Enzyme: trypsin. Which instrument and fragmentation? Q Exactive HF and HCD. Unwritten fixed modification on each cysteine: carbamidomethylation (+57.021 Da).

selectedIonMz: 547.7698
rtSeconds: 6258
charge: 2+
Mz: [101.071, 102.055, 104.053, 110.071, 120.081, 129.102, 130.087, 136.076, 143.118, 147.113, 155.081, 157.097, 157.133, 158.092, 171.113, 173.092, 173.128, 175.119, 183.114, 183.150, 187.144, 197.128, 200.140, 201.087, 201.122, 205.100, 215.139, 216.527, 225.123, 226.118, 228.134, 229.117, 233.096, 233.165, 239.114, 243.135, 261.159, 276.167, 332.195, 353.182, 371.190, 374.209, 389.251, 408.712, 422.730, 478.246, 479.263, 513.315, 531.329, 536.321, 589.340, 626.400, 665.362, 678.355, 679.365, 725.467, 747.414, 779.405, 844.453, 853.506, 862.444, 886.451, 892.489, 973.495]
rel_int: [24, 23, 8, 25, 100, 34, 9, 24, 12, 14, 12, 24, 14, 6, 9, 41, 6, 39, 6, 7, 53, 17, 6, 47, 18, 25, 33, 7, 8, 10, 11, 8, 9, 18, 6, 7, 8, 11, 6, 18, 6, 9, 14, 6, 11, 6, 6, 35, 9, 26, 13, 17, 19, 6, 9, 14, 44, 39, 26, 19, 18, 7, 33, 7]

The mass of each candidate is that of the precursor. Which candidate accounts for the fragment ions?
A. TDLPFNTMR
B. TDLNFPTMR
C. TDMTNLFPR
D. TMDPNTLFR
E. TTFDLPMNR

Selected: D, TMDPNTLFR. How many b and y ions match? 1 for A, 1 for B, 3 for C, 6 for D and 1 for E.

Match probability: 98%
Peak annotations:
- immonium F, 120.081
- y6, 747.414
- y1, 175.119
- y4, 536.321
- a2, 205.100
- y7, 862.444
- b2, 233.096
- y6++, 374.209
- immonium M, 104.053
- y1-NH3, 158.092
Likely interfering peptide: AELNEFLTR/2 at m/z 546.79, with b2 201.087, y2 276.167, y3 389.251, y5 665.362, y6 779.405, y7 892.489